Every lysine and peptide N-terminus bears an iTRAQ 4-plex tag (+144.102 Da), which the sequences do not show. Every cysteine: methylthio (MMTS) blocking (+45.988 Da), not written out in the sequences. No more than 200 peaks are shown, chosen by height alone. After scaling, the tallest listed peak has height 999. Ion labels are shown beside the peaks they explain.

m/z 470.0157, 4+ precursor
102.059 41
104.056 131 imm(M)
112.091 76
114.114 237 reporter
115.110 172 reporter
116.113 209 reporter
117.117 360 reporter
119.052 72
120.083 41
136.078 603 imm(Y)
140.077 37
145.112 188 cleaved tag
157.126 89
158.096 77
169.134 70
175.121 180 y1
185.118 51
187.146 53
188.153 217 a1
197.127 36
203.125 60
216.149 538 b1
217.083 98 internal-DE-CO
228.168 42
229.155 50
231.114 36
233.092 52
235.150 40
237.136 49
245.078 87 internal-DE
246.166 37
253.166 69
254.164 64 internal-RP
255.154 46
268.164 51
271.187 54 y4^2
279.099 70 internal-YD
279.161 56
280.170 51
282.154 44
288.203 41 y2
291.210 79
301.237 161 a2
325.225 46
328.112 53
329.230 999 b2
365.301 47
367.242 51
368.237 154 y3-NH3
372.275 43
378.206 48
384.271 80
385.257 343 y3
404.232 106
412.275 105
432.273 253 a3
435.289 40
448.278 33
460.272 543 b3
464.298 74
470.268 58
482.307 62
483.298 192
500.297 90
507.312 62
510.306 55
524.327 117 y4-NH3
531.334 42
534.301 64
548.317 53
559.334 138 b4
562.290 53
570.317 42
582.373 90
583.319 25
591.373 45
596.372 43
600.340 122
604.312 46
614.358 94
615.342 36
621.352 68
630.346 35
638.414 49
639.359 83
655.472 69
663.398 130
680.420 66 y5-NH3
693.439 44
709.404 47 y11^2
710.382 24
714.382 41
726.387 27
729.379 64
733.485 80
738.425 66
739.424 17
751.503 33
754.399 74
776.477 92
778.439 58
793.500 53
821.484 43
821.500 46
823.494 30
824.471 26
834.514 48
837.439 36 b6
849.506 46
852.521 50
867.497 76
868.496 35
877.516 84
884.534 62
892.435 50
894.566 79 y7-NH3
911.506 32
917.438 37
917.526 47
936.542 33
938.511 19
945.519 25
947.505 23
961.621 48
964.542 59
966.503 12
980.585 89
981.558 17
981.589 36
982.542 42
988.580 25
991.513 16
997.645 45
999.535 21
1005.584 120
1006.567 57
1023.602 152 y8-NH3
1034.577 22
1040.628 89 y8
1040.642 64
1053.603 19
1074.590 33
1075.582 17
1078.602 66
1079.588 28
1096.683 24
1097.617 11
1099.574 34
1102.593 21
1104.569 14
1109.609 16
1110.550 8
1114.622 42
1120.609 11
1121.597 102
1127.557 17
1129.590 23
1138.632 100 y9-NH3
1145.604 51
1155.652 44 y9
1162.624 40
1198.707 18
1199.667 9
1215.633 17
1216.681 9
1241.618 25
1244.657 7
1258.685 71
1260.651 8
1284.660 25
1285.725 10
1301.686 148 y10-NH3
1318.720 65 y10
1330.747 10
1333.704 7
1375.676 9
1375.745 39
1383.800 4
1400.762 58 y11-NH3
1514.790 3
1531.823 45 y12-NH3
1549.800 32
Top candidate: ALMVYDETLRRPLR
Est. probability: 0.99
Close rivals: none
Mods: only the fixed ones
Elemental formula: C80[13C]3H141N24[15N]O22S
Precursor mass error: -7.3 ppm
Cleavages seen: 10 of 13
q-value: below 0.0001
Protein match: Small ribosomal subunit protein uS9 (rpsI, A0A2W1KH04)
Protein positions: 84-97
Taxon: Acidithiobacillus ferrooxidans
Neutral mass: 1876.034 Da
Stretches of unproven order: E7-R10

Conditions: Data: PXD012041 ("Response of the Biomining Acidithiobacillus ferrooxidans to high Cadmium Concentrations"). Taxonomy: Acidithiobacillus ferrooxidans ATCC 53993. Conditions of this sample: strain: ATCC 53993; material: cells; itraq mix: control (114), adapted to 100 mM CdSO4 (115), 60 min shock in 75 mM CdSO4 (116). Cleaved with trypsin. Instrument for these spectra: TripleTOF 5600.